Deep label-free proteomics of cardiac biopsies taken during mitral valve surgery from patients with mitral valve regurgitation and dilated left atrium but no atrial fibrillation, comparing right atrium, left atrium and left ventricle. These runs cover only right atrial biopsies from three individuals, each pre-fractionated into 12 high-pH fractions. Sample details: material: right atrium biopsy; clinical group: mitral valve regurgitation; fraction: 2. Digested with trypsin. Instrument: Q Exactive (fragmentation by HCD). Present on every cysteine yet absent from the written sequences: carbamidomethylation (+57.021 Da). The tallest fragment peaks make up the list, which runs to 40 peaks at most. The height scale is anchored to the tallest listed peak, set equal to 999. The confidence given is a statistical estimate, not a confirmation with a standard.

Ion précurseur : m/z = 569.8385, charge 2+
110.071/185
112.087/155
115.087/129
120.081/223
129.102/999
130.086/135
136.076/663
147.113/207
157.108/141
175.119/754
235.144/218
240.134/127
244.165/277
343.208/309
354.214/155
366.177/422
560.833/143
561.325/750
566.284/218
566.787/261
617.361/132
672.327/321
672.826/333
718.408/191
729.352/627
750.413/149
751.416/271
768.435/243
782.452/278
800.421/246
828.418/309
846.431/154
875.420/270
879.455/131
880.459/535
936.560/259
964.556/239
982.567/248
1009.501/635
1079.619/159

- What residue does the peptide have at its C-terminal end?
  Residue: arginine (R).

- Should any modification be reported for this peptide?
  The answer is no.

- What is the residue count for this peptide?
  Length: 10 residues.

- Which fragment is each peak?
  175.119 y1
561.325 precursor-17^2+
782.452 y7
751.416 b7-17
936.560 a9
982.567 y9
768.435 b7
964.556 b9
112.087 immonium R-17
354.214 y3-17
560.833 precursor-18^2+
157.108 y1-18

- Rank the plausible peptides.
  RSIPQVSPVR 0.99
Further peaks fit a co-eluting peptide: LRTEGDGVYTLNDKK (3+), giving y1 147.113, y5 617.361, b6 672.327, y6 718.408, b7 729.352, b8 828.418